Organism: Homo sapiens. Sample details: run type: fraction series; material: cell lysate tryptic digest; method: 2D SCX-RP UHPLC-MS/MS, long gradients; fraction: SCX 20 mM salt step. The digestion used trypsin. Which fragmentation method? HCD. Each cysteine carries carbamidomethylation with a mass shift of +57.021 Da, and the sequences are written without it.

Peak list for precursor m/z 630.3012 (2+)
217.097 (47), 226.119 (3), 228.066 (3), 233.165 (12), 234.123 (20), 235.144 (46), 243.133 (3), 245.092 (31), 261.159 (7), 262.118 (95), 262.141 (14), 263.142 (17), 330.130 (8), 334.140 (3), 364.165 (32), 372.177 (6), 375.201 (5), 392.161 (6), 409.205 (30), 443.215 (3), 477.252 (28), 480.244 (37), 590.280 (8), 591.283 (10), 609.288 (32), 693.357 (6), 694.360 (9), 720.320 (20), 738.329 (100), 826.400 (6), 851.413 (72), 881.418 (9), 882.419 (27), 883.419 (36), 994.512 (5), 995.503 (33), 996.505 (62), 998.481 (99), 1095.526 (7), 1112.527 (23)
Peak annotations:
  262.141 y2
  409.205 y3
  480.244 y4
  609.288 y5
  738.329 y6
  851.413 y7
  1112.527 y9
  262.118 b2
  591.283 y5-H2O
  720.320 y6-H2O
  245.092 b2-NH3
  392.161 b3-NH3
  234.123 a2
  233.165 int(FL-CO)
  243.133 int(LE)
  261.159 int(FL)
  330.130 int(EQ[Deamidated]A)
  334.140 int(AFD)
  372.177 int(LEQ[Deamidated])
  375.201 int(NFL)
  443.215 int(LEQ[Deamidated]A)
Possible sequences:
1) FNFLEQ[Deamidated]AFDK, very strong
Calculated mass: 1258.5870 Da
Error: +0.7 ppm
Matched intensity: 53%
Bonds covered: 8 of 9
Protein's organism: Homo sapiens